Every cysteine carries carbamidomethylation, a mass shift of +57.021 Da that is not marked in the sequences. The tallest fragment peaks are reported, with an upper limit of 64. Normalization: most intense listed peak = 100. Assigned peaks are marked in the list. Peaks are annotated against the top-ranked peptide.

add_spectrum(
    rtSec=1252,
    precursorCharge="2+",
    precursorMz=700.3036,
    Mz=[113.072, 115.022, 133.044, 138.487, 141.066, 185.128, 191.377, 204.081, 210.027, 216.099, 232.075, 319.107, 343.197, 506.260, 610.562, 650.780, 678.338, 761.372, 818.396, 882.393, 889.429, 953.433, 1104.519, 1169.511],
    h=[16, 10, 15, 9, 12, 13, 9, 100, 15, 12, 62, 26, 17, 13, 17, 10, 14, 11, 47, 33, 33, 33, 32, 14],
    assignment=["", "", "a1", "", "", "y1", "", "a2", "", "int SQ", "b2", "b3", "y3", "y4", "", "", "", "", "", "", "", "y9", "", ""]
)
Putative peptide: CASQAGM[Oxidation]TAYGTR[Label:13C(6)15N(4)]
P(correct): 0.99
Chemical formula: C48[13C]6H88N14[15N]4O21S2 | Calculated mass: 1398.5896 Da | Precursor mass error: +2.2 ppm | From protein: Calponin-3 (CNN3, Q15417) | Position in protein: 173-185 | Neutral mass: 1398.593 Da

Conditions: Recorded for this sample: organism: Homo sapiens; hepatitis C virus; strain: Huh7.5; material: cell lysate streptavidin pull-down; extract: biotinylated proteins, streptavidin enrichment, in-gel trypsin digest. Proteins were subjected to digestion with trypsin. Acquired on Q Exactive with HCD.